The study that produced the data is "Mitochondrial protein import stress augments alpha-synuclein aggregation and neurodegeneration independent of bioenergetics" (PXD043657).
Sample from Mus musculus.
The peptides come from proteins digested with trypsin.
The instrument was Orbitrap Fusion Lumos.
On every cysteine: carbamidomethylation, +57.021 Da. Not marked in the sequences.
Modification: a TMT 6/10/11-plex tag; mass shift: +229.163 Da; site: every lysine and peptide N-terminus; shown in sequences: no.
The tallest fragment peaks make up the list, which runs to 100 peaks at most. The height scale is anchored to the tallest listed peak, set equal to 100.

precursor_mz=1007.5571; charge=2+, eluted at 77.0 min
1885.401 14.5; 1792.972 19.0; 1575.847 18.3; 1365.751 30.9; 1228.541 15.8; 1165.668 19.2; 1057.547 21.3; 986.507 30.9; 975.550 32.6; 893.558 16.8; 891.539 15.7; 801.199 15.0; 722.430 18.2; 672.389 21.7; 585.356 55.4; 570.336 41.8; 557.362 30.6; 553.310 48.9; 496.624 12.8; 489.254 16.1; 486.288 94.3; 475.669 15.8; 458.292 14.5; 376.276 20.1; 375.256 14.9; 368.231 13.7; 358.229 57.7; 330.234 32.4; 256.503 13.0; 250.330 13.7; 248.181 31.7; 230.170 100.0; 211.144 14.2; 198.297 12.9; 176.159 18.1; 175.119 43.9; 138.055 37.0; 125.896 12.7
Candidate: QQVSSM(ox)SGAPLLPQGLR (confidence 90%)
Chemical formula: C83[13C]4H149N24[15N]O27S
Calculated mass: 2013.0880 Da
Share of listed intensity explained: 65%
Bond coverage: 7 of 16
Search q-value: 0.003
Protein match: Microtubule-associated protein tau (Mapt, P10637)
Organism: Mus musculus
Stretches of unproven order: S5-A9, P10-L12, P13-L16
Ions assigned: [(175.119, "y(1)"), (211.144, "internal-PL"), (230.170, "intact tag"), (330.234, "a(1)"), (358.229, "b(1)"), (458.292, "a(2)"), (486.288, "b(2)"), (553.310, "y(5)-17"), (557.362, "a(3)"), (570.336, "y(5)"), (585.356, "b(3)"), (672.389, "b(4)"), (893.558, "y(8)"), (975.550, "prec-64(2+)"), (986.507, "b(8)-64"), (1057.547, "b(9)-64"), (1365.751, "y(14)-64")]